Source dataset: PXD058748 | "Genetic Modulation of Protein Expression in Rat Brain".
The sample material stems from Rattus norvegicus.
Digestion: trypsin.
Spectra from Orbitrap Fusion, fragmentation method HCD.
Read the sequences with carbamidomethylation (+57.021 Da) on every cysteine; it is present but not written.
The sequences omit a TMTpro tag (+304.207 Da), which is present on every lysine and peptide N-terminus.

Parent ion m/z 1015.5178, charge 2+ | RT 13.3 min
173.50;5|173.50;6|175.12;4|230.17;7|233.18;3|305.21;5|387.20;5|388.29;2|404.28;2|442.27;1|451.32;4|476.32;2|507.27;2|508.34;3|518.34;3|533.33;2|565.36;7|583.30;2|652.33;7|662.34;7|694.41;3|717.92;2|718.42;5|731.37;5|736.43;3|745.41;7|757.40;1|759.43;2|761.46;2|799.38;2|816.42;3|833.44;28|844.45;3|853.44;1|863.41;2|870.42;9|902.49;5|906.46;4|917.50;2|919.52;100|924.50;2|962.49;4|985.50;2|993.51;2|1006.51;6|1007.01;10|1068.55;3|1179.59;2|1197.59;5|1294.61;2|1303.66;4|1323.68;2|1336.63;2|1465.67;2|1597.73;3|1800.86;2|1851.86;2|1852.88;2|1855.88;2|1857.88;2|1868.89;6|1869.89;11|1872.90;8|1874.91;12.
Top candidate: GRAEDEGSTEEGGK
Chance of being right: 99%
PTMs: only the fixed ones | Calculated mass: 2029.0209 Da | Precursor error: +0.1 ppm | Order not shown by the fragments: G1-R2, A3-E4, G7-S8, T9-E10
Marked peaks: {"y1": 451.32, "y2": 508.34, "y3": 565.36, "y4": 694.41, "y6": 924.50, "y8": 1068.55, "y9": 1197.59, "b2": 518.34, "b4": 718.42, "b5": 833.44, "b6": 962.49, "b10": 1336.63, "b11": 1465.67, "y9-H2O": 1179.59, "y10-H2O": 1294.61, "b5-NH3": 816.42, "parent-H2O 2+": 1006.51, "parent-NH3 2+": 1007.01, "cleaved tag": 305.21}